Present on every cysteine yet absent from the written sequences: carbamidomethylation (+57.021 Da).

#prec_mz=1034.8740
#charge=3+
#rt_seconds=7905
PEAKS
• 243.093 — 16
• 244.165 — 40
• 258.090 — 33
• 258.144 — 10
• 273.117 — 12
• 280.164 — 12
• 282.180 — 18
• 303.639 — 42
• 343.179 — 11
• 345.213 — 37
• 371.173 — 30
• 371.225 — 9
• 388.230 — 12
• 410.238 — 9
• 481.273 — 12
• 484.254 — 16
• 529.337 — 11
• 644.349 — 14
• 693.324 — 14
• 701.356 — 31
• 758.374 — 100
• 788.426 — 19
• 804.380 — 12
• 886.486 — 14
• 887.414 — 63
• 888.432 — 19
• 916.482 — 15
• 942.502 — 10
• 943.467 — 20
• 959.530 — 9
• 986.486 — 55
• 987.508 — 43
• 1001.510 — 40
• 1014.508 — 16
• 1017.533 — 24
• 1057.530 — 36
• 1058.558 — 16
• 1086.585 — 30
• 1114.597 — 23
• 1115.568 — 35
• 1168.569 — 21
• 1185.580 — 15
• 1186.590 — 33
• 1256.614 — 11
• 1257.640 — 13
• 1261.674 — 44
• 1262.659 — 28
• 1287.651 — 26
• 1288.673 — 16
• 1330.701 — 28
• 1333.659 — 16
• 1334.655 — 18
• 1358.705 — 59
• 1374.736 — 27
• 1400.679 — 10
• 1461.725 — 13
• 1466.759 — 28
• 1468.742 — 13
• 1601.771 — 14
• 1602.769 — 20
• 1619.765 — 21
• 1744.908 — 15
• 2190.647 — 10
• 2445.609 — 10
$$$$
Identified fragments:
1358.705 b12
986.486 b17-NH3++
1261.674 y11
987.508 b8
244.165 y2
1001.510 y9
345.213 y3
1086.585 b9
371.173 int(PCI)
1330.701 a12
1374.736 y12
1287.651 b11
1114.597 y10
788.426 b6
484.254 int(PCII)
1058.558 y19++
1744.908 y15
916.482 b7
644.349 y6
886.486 y8
273.117 int(SNA)
529.337 y5
258.144 int(AVS)
959.530 a8
Interpretation: LRELFEQAVSNAPCIIFIDEIDAITPK
Estimated probability: 99%
Mass error: -3.4 ppm
Explained intensity: 42%
Backbone bonds with an ion: 15 of 26
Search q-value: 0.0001
Protein: Nuclear valosin-containing protein-like (NVL, O15381)
Protein positions: 346-372
Taxon: Homo sapiens

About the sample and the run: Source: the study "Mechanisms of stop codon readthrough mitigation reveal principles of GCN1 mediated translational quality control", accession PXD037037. Species in the dataset: Caenorhabditis elegans and Homo sapiens. Cleavage enzyme: trypsin. Which instrument and fragmentation? Q Exactive HF and HCD.